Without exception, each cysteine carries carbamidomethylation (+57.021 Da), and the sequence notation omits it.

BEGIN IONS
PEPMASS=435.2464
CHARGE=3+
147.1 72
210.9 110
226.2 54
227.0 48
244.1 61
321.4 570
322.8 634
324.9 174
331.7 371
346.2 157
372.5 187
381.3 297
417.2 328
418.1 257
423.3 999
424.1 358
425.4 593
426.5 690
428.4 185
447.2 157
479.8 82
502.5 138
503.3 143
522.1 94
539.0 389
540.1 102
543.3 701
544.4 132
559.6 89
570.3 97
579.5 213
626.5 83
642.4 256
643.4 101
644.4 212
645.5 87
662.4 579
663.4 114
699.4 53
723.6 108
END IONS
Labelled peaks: 147.1 y1 +K, 346.2 y3 +AQ, 447.2 y4 +T, 662.4 y6 +SQ, 331.7 y6++, 381.3 y7++ +V, 244.1 b2 +DK, 543.3 b5 +LSV, 642.4 b6 +V, 479.8 b9++ +SQT, 579.5 b11++ +AQ, 226.2 b2-H2O, 570.3 b11-H2O++, 544.4 b5 isotope, 643.4 b6 isotope, 663.4 y6 isotope
Top hit: DKLSVVSQTAQK
Assignment confidence: 98%
Modifications: none; Formula: C55H98N16O20; Calculated monoisotopic mass: 1302.7143 Da; Precursor error: +2.3 ppm; Share of listed intensity explained: 34%; Bonds covered: 6 of 11; Measured neutral mass: 1302.717 Da; Order not fixed by the main ion series: D1-K2, L3-V5, S7-Q8, A10-Q11

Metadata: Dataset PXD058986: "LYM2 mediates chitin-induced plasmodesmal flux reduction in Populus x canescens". Species sampled: Populus tremula x Populus alba. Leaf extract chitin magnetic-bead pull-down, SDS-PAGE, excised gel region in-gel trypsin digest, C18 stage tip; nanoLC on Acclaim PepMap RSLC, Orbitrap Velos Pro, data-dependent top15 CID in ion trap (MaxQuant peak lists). Sample conditions: strain: INRA 717-1B4; material: leaf; extract: chitin bead affinity pull-down, SDS-PAGE gel slice in-gel tryptic digest. The protease here was trypsin. The measurements were made on LTQ Orbitrap Velos. MS2 resolution: low (0.5 m/z tolerance).